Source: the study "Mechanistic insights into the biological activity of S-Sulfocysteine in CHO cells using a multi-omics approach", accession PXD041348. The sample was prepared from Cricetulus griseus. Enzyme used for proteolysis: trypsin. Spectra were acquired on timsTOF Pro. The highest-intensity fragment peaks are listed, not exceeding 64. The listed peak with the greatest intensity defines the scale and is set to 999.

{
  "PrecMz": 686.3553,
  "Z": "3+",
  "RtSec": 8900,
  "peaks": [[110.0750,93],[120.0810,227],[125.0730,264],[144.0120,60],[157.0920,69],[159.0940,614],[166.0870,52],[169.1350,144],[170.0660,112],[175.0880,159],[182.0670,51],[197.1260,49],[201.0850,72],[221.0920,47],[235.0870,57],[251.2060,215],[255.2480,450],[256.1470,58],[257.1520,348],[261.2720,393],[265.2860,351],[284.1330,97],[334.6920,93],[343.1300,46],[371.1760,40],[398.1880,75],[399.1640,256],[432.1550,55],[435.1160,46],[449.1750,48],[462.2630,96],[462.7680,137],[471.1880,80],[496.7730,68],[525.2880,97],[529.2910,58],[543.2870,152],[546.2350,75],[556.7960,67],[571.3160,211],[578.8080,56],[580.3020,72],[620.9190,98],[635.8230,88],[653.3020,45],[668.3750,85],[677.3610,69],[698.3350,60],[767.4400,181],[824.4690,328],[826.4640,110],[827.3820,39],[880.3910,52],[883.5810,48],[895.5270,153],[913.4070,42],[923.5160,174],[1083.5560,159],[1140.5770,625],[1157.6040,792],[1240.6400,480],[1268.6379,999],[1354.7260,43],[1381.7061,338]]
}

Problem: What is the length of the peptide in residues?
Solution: Residues: 15.

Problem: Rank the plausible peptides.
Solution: {"[+304.2071]-HEPVGVC[+57.0215]GQIIPWNF": "secure, 99%"}

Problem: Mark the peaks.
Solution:
F immonium 120.0810
W immonium 159.0940
y1 166.0870
b3^2+ 334.6920
y3-17 449.1750
b6^2+ 462.2630
y4-17 546.2350
b2 571.3160
b3 668.3750
b4 767.4400
b5 824.4690
a6 895.5270
b6 923.5160
b7 1083.5560
b8 1140.5770
a9 1240.6400
b9 1268.6379
b10 1381.7061

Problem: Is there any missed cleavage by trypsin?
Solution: None were missed.